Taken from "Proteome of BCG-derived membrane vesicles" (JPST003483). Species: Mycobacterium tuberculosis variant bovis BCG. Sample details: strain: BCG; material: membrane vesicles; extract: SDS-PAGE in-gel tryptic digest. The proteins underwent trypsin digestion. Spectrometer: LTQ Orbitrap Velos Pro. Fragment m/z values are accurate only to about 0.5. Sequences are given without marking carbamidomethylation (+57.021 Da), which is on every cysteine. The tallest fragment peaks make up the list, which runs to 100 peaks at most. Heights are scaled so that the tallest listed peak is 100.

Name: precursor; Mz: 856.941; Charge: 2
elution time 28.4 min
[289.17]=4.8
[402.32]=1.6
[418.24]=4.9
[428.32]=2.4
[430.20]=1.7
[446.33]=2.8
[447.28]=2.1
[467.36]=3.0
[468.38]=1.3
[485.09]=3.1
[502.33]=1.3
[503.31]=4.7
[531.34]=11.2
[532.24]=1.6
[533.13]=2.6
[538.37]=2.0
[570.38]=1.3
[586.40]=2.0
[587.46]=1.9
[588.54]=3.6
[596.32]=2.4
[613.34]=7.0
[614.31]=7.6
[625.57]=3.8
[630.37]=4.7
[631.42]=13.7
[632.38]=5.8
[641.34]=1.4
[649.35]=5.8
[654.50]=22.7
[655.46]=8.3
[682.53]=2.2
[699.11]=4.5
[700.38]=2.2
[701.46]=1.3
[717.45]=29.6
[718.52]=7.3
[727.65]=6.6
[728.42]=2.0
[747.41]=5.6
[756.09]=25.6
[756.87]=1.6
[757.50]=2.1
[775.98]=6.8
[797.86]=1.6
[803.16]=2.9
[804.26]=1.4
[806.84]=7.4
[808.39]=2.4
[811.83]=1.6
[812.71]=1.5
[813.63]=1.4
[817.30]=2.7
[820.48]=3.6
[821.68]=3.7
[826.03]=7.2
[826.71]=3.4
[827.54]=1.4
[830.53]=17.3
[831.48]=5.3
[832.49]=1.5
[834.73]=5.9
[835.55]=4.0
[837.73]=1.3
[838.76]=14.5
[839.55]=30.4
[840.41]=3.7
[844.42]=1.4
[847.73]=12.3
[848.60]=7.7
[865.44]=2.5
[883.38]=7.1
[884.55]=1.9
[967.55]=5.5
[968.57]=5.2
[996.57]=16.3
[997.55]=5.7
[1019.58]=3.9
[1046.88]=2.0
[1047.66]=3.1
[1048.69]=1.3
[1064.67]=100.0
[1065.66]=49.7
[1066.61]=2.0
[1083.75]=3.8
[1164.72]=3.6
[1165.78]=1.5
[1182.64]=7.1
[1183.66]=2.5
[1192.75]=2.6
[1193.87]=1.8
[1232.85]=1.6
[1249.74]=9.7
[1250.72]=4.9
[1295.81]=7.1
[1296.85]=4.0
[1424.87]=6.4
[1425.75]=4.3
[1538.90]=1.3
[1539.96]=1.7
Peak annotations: y9 = 1064.67, y9 13C = 1065.66, y6 = 717.45, y14²⁺ = 756.09, y7 = 830.53, b10 = 996.57, b7-H2O = 631.42, precursor-H2O²⁺ = 847.73, y4 = 531.34, y11 = 1249.74, y6 13C = 718.52, b13 = 1295.81, b12 = 1182.64, b9 = 883.38, y5-NH3 = 613.34, b14 = 1424.87, b7 = 649.35, b10 13C = 997.55, y8 = 967.55, y7 13C = 831.48, y11 13C = 1250.72, y3 = 418.24, b6-H2O = 503.31, y5 = 630.37, y12²⁺ = 699.11, b14 13C = 1425.75, b13 13C = 1296.85, y11²⁺ = 625.57, b12-H2O = 1164.72, y9-NH3 = 1047.66, b5-H2O = 446.33, y10 = 1192.75, b12 13C = 1183.66, b9-H2O = 865.44, y6-NH3 = 700.38, b9 13C = 884.55, y10 13C = 1193.87, y4 13C = 532.24, b12-H2O 13C = 1165.78, y9-NH3 13C = 1048.69, y6-NH3 13C = 701.46
Match: TTGGFGQPHLSVIENR
ID confidence: 99%
Could also be: -
Chemical formula: C74H117N23O24 | Theoretical neutral mass: 1711.8642 Da | Bond coverage: 12 of 15 | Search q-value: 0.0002 | Protein's organism: Mycobacterium tuberculosis | Neutral mass: 1711.867 Da